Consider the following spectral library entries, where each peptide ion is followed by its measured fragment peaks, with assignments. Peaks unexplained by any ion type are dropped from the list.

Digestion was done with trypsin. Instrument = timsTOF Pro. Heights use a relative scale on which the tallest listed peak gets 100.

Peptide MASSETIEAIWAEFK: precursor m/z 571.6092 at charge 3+
294.181 40 y2
405.217 54 y3-18
423.222 36 y3
494.257 100 y4
607.236 71 b6
680.337 55 y5
793.422 69 y6
849.370 26 b8
976.488 32 y8-17
993.495 71 y8
Estimated confidence: 99%

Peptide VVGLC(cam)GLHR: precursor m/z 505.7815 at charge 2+
295.150 3 y2-17
312.177 4 y2
313.144 1 y5-17^2
378.205 2 y6^2
388.166 6 internal GLC(cam)G
408.234 1 y3-17
425.260 1 y3
465.256 4 y4-17
468.199 5 internal C(cam)GLH
482.282 23 y4
625.289 10 y5-17
642.313 53 y5
755.398 11 y6
795.394 17 y7-17
812.416 100 y7
911.487 15 y8
Estimated confidence: 99%

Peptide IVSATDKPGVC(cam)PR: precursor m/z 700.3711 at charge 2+
300.190 2 b3
345.176 3 internal TDK
357.156 2 internal VC(cam)P
432.199 2 y3
515.262 4 y9^2
550.775 5 y10^2
585.289 3 y11-18^2
587.302 2 b6
594.298 11 y11^2
594.798 12 y11^2 iso1
643.832 11 y12^2
685.342 30 y6
715.397 1 b7
813.438 12 y7
851.467 2 b9-18
928.464 9 y8
1100.549 2 y10
1187.587 17 y11
1399.730 100 prec
Estimated confidence: 99%

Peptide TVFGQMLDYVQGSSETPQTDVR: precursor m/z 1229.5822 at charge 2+
490.259 3 y4
533.269 2 b5
664.312 2 b6
715.370 17 y6
777.390 3 b7
816.417 5 y7
892.413 3 b8
1032.493 4 y9
1119.526 2 y10
1176.540 2 y11
1304.603 4 y12
2458.146 100 prec
Estimated confidence: 99%

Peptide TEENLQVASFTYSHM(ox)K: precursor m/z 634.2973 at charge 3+
231.094 15 b2
294.145 17 y2
342.128 16 b3-18
356.193 13 internal NLQ
357.175 26 internal ENL
360.140 28 b3
367.211 16 y3-64
373.133 10 internal EEN
386.200 14 internal QVAS
388.159 11 internal YSH
454.239 31 y4-64
474.182 41 b4
518.238 43 y4
569.252 29 b5-18
570.242 19 b5-17
585.266 11 y10-17^2
587.267 60 b5
617.302 56 y5-64
649.299 23 y11-17^2
663.291 11 y5-18
681.299 56 y5
715.325 48 b6
718.352 67 y6-64
782.347 77 y6
814.391 17 b7
865.419 41 y7-64
929.415 40 y7
952.452 85 y8-64
998.440 12 y8-18
1016.448 66 y8
1023.486 100 y9-64
1069.474 18 y9-18
1087.489 47 y9
1122.557 53 y10-64
1186.553 27 y10
Estimated confidence: 99%